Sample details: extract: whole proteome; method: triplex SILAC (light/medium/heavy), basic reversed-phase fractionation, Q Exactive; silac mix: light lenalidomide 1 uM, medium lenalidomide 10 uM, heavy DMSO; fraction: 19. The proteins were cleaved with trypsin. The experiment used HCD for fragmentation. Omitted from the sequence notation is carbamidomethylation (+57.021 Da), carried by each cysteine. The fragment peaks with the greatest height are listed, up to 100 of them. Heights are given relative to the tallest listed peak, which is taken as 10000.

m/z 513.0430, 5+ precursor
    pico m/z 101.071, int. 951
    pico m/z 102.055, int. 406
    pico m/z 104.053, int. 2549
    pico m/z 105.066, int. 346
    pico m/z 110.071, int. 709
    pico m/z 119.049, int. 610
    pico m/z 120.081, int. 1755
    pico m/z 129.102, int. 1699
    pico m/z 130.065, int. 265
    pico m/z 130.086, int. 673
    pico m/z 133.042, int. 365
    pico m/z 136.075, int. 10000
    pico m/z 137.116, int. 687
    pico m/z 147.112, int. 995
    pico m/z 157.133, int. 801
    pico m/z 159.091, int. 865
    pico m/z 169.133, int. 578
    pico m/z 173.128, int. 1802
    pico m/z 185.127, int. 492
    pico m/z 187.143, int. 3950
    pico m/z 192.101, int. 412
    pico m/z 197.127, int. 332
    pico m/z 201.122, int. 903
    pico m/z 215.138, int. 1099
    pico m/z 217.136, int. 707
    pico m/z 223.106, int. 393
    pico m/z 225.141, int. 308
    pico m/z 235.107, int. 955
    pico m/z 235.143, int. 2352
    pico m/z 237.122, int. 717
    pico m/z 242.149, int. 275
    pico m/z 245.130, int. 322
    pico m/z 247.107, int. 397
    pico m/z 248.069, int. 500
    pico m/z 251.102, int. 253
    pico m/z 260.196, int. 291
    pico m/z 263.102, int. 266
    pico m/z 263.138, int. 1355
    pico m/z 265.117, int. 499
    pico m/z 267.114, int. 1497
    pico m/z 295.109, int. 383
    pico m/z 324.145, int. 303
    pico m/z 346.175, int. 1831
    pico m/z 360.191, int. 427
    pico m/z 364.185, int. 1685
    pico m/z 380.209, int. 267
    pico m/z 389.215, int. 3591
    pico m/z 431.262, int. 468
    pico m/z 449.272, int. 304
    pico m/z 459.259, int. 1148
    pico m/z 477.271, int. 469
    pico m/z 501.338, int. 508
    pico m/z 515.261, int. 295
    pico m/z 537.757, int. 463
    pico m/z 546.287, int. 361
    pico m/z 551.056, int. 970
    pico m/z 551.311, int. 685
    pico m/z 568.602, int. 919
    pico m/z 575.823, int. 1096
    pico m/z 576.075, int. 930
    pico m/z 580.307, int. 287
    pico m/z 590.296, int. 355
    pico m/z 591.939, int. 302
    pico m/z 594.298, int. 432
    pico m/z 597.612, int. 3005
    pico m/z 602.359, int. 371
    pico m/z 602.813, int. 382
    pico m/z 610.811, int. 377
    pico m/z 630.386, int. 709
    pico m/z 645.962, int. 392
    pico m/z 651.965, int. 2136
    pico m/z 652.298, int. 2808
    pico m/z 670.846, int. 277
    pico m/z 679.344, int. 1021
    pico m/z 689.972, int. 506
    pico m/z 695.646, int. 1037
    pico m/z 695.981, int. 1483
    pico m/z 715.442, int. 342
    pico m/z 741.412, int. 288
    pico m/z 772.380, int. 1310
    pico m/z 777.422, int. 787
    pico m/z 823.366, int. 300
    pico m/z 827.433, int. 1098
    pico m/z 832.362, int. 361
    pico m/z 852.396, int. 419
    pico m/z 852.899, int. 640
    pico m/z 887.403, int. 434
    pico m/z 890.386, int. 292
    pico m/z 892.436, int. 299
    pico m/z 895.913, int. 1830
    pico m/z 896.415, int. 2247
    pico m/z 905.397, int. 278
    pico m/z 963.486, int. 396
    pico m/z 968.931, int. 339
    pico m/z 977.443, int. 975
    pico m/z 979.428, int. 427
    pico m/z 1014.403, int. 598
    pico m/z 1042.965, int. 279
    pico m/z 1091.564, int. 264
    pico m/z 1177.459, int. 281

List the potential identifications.
VYTIMYSCWHEKADERPTFK, high

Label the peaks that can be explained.
147.112 y1; 777.422 y6; 389.215 y6++; 963.486 y8; 546.287 y9++; 610.811 y10++; 679.344 y11++; 772.380 y12++; 515.261 y12+++; 852.396 y13++; 568.602 y13+++; 895.913 y14++; 597.612 y14+++; 977.443 y15++; 651.965 y15+++; 1042.965 y16++; 695.646 y16+++; 263.138 b2; 364.185 b3; 477.271 b4; 129.102 y1-H2O; 130.086 y1-NH3; 380.209 y6-H2O++; 887.403 y14-NH3++; 968.931 y15-NH3++; 245.130 b2-H2O; 346.175 b3-H2O; 459.259 b4-H2O; 590.296 b5-H2O; 235.143 a2; 449.272 a4; 187.143 int(TI-CO); 197.127 int(TI-H2O); 215.138 int(TI); 223.106 int(YS-CO); 237.122 int(YT-CO); 247.107 int(YT-H2O); 248.069 int(SC); 251.102 int(YS); 265.117 int(YT); 267.114 int(MY-CO); 295.109 int(MY); 324.145 int(WH); 102.055 imm(E); 104.053 imm(M); 110.071 imm(H); 120.081 imm(F); 133.042 imm(C(cam)); 136.075 imm(Y); 159.091 imm(W); 652.298 y15+++ 13C; 695.981 y16+++ 13C; 852.899 y13++ 13C; 896.415 y14++ 13C